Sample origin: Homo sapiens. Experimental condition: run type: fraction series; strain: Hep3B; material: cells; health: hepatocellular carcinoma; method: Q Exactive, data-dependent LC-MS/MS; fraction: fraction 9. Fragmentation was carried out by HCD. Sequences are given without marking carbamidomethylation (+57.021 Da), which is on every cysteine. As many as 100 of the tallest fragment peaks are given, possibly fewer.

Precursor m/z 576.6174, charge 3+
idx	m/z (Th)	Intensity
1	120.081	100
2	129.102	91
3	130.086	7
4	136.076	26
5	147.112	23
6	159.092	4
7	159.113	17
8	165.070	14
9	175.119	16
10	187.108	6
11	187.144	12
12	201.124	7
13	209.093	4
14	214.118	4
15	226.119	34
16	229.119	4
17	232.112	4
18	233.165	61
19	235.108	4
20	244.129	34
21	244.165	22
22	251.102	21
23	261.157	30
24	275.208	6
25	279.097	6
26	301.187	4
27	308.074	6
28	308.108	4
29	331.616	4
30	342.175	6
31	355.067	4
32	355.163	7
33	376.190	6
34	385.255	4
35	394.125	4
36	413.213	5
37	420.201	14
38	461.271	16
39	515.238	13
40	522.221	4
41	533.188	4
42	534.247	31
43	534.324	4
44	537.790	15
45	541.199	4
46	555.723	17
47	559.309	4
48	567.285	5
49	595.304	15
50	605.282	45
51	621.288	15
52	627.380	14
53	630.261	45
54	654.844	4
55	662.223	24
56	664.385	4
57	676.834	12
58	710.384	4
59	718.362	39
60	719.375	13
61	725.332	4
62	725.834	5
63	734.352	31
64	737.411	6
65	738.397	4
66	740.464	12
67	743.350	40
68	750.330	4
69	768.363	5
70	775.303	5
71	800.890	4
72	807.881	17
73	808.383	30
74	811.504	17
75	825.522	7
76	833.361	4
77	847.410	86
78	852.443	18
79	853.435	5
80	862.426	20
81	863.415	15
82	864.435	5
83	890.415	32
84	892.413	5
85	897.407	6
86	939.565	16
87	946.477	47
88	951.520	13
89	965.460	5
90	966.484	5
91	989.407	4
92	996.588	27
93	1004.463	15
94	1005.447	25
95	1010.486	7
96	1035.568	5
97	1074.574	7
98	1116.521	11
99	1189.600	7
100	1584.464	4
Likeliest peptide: LFDYDKVELANMNR (confidence 99%)
Mods: none | Formula: C76H118N20O24S | Mass error: -2.6 ppm | Bond coverage: 12 of 13 | Observed mass: 1726.830 Da
Interpreted peaks: immonium F (120.081), immonium Y (136.076), y1 (175.119), int VE-CO (201.124), int VE (229.119), a2 (233.165), int DK (244.129), int DY-CO (251.102), b2 (261.157), int DY (279.097), b3 (376.190), int DYD (394.125), y3 (420.201), int DYDK (522.221), y4 (534.247), y9(2+) (537.790), y10(2+) (595.304), y5 (605.282), y11(2+) (676.834), y6 (718.362), y12-NH3(2+) (725.834), y12(2+) (734.352), b13-H2O(2+) (768.363), y13(2+) (807.881), y13(2+) iso1 (808.383), y7 (847.410), y8 (946.477), b8 (1010.486), y9 (1074.574), y10 (1189.600)